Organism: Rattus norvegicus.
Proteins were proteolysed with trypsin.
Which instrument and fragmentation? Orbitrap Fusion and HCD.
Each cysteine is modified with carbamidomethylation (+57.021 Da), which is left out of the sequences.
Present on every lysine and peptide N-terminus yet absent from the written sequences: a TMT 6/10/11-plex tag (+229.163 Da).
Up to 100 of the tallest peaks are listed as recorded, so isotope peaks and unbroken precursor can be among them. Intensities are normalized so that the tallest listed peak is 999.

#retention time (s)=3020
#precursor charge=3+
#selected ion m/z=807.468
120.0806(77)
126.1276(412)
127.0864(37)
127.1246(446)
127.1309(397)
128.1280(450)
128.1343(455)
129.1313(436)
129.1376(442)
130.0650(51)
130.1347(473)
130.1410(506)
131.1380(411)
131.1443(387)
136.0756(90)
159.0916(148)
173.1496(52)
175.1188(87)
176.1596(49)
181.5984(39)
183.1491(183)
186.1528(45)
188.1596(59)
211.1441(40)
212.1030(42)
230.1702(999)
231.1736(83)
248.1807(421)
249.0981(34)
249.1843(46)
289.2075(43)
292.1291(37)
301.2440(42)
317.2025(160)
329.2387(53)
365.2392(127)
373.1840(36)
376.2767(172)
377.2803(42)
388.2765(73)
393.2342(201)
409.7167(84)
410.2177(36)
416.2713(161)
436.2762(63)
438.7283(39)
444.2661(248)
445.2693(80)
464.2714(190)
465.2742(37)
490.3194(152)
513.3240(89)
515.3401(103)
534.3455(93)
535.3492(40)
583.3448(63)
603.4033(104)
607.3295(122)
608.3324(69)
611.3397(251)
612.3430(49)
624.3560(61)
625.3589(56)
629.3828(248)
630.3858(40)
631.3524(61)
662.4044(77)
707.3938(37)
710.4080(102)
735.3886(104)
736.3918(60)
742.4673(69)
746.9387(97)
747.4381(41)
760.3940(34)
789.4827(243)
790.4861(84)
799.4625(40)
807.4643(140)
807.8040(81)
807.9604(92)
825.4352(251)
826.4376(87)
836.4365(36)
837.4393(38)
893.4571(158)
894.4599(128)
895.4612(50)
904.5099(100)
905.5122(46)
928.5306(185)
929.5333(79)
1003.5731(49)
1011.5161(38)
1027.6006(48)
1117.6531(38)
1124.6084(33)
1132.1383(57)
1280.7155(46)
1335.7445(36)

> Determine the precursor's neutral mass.
2419.382 Da, calculated as (m/z − 1.00728) × 3.

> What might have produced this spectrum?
{"SVVNLADVIYKEQLNTR": "99%"}

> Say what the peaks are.
126.13: tag reporter | 127.12: tag reporter | 127.13: tag reporter | 128.13: tag reporter | 128.13: tag reporter | 129.13: tag reporter | 129.14: tag reporter | 130.13: tag reporter | 130.14: tag reporter | 131.14: tag reporter | 131.14: tag reporter | 136.08: immonium Y | 175.12: y1 | 230.17: tag ion | 231.17: tag ion iso1 | 289.21: a1 | 317.20: b1 | 373.18: y3-NH3 | 388.28: a2 | 416.27: b2 | 515.34: b3 | 629.38: b4 | 630.39: b4 iso1 | 631.35: y5 | 742.47: b5 | 746.94: y10^2+ | 747.44: y10^2+ iso1 | 760.39: y6 | 807.46: parent^3+ | 807.80: parent^3+ iso1 | 928.53: b7 | 929.53: b7 iso1 | 1027.60: b8 | 1117.65: y7 | 1280.72: y8

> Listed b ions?
b1, b2, b3, b4, b5, b7 and b8.